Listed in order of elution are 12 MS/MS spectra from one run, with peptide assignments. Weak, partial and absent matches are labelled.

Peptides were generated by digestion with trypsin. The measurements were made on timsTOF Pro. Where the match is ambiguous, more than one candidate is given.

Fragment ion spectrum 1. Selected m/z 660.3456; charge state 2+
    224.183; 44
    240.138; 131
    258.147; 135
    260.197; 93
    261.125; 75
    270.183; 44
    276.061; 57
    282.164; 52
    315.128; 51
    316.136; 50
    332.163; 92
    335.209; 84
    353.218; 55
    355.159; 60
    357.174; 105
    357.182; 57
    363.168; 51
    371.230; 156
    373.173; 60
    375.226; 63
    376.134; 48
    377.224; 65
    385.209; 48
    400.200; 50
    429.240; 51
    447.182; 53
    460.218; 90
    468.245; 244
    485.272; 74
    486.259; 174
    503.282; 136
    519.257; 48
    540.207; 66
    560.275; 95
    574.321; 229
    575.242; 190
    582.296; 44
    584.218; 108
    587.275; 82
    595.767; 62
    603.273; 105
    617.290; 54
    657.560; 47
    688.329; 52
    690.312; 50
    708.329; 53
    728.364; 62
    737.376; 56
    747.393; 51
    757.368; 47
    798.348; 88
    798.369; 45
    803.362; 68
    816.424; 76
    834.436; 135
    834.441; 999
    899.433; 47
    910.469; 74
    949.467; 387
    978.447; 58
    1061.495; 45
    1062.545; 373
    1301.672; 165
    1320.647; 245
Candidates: unassigned

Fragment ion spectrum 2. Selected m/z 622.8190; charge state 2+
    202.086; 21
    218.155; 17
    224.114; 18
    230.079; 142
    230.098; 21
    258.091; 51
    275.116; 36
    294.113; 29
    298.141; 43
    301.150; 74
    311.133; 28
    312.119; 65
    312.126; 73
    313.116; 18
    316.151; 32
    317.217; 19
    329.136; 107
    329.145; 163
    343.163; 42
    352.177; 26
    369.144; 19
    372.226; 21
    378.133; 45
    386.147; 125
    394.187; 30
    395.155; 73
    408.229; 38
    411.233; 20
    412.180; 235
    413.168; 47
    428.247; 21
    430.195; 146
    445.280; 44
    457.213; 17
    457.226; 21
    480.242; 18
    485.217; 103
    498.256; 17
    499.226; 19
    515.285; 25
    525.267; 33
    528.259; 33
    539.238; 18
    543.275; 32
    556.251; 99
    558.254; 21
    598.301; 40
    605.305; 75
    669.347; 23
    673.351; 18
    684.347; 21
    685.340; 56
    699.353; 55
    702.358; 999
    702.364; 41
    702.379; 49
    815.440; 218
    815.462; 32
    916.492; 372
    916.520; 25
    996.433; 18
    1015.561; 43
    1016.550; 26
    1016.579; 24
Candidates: {"DNVTLAS(-h2o)SGSRR": "30%"}
Marked peaks: 916.492 is y9; 412.180 is b4-H2O; 815.440 is y8; 329.145 is b3; 430.195 is b4; 230.079 is b2; 301.150 is a3; 312.119 is b3-NH3; 685.340 is y7-NH3; 413.168 is b4-NH3; 1015.561 is y10; 702.364 is y7; 408.229 is y8++; 525.267 is b5-H2O; 543.275 is b5; 311.133 is b3-H2O; 684.347 is y7-H2O; 428.247 is int(NVTL); 202.086 is a2

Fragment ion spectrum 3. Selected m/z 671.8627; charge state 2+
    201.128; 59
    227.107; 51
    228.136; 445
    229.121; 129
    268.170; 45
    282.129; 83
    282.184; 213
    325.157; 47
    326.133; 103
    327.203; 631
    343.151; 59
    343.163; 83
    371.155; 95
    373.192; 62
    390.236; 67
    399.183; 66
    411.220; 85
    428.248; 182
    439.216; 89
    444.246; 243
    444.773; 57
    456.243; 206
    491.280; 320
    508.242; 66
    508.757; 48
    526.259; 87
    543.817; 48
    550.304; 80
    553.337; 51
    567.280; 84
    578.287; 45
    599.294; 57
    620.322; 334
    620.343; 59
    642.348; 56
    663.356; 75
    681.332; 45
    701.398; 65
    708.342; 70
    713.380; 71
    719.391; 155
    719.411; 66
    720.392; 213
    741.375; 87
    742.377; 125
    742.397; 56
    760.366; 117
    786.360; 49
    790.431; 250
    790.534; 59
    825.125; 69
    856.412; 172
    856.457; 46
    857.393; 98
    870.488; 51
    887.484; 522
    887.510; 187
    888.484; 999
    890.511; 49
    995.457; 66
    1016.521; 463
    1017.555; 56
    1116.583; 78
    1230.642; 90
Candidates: unknown

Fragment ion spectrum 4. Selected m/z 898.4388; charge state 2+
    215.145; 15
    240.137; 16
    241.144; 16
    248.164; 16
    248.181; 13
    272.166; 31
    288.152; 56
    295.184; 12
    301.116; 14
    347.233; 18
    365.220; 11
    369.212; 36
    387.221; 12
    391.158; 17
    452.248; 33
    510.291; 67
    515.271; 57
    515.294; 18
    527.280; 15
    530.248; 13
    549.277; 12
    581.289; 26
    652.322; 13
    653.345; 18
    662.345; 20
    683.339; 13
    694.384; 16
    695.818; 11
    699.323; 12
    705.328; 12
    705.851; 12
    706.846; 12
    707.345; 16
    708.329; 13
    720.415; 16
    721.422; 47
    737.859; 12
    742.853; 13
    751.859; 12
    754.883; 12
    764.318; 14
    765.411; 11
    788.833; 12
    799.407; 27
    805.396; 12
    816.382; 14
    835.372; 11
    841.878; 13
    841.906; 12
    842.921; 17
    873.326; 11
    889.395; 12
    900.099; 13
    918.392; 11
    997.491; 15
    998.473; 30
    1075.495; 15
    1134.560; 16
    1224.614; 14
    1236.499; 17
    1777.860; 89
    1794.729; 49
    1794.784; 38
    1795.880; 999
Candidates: {"SVTVAN(deam)QTNC(cam)PLYVTK": "25%", "SVTVANQTN(deam)C(cam)PLYVTK": "20%", "SVTVANQ(deam)TNC(cam)PLYVTK": "10%"}
The doubt is over which residue is modified.
Marked peaks under the best match: 1795.880 is parent; 510.291 is y4; 288.152 is b3; 369.212 is b4-H2O; 347.233 is y3; 720.415 is y6; 248.164 is y2; 683.339 is b7-H2O; 387.221 is b4; 705.328 is y12++; 805.396 is y14++; 754.883 is y13++

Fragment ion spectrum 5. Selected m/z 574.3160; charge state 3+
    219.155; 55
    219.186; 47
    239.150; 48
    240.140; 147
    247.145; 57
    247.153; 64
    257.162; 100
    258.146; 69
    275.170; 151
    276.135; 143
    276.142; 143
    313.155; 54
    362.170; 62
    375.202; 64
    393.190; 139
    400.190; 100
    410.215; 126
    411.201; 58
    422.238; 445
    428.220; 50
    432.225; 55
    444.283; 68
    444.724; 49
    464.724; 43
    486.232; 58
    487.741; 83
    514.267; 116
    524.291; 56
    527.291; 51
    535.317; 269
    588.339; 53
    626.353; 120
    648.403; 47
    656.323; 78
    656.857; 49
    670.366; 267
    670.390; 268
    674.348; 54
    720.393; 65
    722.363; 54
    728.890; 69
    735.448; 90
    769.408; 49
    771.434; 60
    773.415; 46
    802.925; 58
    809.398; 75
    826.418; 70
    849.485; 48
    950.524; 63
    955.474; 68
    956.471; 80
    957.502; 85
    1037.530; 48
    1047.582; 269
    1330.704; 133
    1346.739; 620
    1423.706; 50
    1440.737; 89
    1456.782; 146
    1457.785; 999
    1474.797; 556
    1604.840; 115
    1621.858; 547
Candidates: {"VFQGNKPSNS(fo)IVFKK": "45%", "VFQGNKPS(fo)NSIVFKK": "35%"}
The doubt is over which residue is modified.
Marked peaks under the best match: 1457.785 is y13-NH3; 1346.739 is y12; 1474.797 is y13; 1621.858 is y14; 1047.582 is y9; 1456.782 is y13-H2O; 276.135 is int(FQ); 1604.840 is y14-NH3; 956.471 is b9-NH3 M+1; 728.890 is y13-H2O++; 955.474 is b9-NH3; 375.202 is b3; 950.524 is y8; 802.925 is y14-NH3++; 247.145 is b2; 524.291 is y9++; 432.225 is b4; 588.339 is y10++

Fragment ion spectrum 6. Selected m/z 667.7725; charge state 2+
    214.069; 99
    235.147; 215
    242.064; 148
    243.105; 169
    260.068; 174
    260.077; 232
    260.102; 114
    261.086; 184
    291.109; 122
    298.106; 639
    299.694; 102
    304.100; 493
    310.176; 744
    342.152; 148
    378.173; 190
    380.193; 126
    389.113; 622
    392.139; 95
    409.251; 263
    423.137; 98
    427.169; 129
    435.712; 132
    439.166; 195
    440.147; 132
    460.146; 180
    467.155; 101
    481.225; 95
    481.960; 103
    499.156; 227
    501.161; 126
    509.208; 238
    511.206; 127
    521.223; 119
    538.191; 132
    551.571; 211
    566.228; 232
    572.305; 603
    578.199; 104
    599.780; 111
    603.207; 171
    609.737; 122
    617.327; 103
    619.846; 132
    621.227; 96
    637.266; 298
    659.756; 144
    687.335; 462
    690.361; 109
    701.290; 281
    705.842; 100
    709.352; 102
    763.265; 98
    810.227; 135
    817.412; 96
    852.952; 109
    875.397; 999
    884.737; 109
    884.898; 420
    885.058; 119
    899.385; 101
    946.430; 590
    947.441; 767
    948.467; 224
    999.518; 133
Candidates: no reliable match

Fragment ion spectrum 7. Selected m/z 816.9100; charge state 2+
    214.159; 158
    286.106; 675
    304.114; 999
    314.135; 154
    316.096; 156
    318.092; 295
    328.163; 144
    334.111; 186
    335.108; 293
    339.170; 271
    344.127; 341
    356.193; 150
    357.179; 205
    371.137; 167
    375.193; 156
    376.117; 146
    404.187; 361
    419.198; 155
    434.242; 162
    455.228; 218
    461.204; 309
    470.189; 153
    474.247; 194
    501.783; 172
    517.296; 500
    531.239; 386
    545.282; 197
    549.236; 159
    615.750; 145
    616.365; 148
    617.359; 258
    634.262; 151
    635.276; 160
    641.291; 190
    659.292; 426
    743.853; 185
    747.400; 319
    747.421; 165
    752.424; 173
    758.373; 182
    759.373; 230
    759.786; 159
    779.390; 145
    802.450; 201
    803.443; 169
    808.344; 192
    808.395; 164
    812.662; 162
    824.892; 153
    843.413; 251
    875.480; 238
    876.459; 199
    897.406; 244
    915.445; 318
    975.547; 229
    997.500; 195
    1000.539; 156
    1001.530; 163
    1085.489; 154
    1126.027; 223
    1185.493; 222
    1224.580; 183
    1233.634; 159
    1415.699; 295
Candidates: {"SSEVQQVQMVVDGVK": "98%"}
Calculated mass: 1631.8189 Da; Precursor error: -8.2 ppm; Explained intensity: 30%; Bonds covered: 7 of 14; Specificity: one end was not made by the enzyme; Order not shown by the fragments: S1-E3, V4-Q5, V11-K15
Marked peaks: 304.114 is b3; 286.106 is b3-H2O; 517.296 is y5; 659.292 is b6; 531.239 is b5; 747.400 is y7; 875.480 is y8; 641.291 is b6-H2O; 758.373 is b7; 808.395 is parent-NH3++; 356.193 is int(VQQ); 616.365 is y6

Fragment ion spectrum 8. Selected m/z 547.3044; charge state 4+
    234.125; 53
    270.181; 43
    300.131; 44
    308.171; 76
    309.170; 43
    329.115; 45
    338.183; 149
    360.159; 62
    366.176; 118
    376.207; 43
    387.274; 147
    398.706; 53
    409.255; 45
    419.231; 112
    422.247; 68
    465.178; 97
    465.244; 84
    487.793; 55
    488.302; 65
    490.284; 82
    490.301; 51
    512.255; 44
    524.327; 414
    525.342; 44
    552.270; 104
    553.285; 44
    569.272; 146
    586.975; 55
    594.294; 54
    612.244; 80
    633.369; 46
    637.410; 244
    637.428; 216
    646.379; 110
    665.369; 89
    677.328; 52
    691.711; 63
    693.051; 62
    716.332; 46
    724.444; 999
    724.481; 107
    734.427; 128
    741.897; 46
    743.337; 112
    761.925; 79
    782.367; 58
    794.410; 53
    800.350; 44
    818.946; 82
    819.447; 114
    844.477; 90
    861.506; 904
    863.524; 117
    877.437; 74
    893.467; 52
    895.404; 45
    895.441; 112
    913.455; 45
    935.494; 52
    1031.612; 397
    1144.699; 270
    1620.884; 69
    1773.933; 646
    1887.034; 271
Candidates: unidentified

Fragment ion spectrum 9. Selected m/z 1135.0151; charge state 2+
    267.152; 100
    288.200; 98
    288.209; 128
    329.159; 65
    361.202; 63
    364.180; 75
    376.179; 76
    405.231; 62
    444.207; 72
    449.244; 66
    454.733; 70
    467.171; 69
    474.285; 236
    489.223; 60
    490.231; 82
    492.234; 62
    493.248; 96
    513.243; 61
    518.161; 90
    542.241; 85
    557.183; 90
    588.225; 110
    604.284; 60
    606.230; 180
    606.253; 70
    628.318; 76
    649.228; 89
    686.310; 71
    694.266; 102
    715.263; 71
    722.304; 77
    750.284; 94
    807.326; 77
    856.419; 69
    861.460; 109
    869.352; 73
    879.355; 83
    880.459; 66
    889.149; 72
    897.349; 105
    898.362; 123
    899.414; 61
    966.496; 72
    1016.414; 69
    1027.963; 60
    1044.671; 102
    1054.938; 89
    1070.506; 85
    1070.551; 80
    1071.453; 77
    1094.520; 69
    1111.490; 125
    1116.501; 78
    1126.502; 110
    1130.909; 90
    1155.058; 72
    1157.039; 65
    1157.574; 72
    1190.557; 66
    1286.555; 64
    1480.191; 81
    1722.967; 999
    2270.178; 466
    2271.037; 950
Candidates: {"LTC(cam)AC(cam)SGFTLSSTNM(ox)FWIR picked at isotope +1": "80%"}
Marked peaks: 474.285 is y3; 606.230 is b5; 1111.490 is b10; 588.225 is b5-H2O; 897.349 is b8; 288.200 is y2; 750.284 is b7; 1070.506 is y8; 879.355 is b8-H2O; 869.352 is a8

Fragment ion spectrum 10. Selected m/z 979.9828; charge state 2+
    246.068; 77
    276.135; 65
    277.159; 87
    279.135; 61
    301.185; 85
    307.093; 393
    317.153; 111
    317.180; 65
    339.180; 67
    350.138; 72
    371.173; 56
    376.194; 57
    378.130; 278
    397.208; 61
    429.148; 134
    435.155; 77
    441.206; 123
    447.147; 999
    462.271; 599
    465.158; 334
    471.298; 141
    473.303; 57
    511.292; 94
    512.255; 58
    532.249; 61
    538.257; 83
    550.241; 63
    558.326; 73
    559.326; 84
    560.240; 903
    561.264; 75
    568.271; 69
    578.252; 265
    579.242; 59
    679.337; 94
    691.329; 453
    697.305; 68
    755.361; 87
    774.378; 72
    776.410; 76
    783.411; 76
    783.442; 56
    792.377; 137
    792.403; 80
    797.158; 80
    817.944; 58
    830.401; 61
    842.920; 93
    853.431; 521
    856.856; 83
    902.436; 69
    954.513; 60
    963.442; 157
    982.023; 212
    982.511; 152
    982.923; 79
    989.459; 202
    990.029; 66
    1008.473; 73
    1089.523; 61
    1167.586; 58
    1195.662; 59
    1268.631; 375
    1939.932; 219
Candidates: {"(fo)-YDASLITNTVPMYPAFK": "90%"}
Calculated mass: 1957.9496 Da; Precursor error: +0.8 ppm; Explained intensity: 58%; Bonds covered: 8 of 16; Order not shown by the fragments: Y1-D2, N8-V10, P11-Y13, P14-K17
Marked peaks: 447.147 is b4-H2O; 560.240 is b5-H2O; 462.271 is y4; 853.431 is y7; 691.329 is b6; 307.093 is b2; 1268.631 is y11; 465.158 is b4; 378.130 is b3; 578.252 is b5; 989.459 is b9-H2O; 792.377 is b7; 277.159 is y2-NH3; 350.138 is a3; 1167.586 is y10

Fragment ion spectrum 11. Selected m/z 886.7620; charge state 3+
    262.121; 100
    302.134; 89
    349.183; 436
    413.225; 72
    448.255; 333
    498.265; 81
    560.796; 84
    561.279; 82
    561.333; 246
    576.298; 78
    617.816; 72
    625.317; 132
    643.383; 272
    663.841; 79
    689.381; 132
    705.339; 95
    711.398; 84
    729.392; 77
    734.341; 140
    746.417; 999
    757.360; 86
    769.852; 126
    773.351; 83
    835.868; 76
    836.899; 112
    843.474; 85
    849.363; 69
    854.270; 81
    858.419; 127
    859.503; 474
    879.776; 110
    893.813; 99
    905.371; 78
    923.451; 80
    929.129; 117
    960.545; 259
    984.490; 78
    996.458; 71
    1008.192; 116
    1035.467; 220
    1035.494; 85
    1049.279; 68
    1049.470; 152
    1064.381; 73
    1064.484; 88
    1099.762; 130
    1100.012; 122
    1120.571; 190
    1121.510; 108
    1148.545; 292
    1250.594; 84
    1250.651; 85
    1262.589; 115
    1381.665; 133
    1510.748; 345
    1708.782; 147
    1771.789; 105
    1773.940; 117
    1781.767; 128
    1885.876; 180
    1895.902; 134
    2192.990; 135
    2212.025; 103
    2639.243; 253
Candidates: {"SVDLKDDDFLGGFEC(cam)TLGQIVS(fo)SK": "45%", "SVDLKDDDFLGGFEC(cam)TLGQIVSS(fo)K": "45%"}
The doubt is over which residue is modified.
Marked peaks under the best match: 746.417 is y7; 859.503 is y8; 1510.748 is y14; 1148.545 is b10; 960.545 is y9; 561.333 is y5; 1035.467 is b9; 1120.571 is y10; 1885.876 is y17; 1049.470 is b19++; 2192.990 is b20-H2O; 689.381 is y6; 625.317 is y11++; 1781.767 is b16-H2O; 769.852 is b14++; 1262.589 is b12; 262.121 is int(GGF); 705.339 is b13++; 302.134 is b3; 560.796 is y10++; 729.392 is y7-NH3

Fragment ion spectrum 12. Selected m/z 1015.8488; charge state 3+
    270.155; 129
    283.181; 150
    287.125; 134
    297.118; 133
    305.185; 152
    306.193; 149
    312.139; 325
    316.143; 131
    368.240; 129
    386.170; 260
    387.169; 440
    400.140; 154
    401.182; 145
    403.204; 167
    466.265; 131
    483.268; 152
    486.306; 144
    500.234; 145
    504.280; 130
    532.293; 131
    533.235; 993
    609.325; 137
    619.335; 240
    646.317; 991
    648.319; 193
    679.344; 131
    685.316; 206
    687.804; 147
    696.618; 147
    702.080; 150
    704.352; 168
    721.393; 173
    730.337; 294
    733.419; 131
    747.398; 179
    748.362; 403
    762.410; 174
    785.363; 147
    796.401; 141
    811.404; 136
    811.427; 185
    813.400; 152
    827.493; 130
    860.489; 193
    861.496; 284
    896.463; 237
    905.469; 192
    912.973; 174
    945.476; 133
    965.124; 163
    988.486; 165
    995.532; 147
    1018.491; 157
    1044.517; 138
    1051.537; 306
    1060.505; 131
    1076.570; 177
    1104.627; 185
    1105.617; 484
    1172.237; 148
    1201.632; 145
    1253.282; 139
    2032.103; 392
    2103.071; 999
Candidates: unknown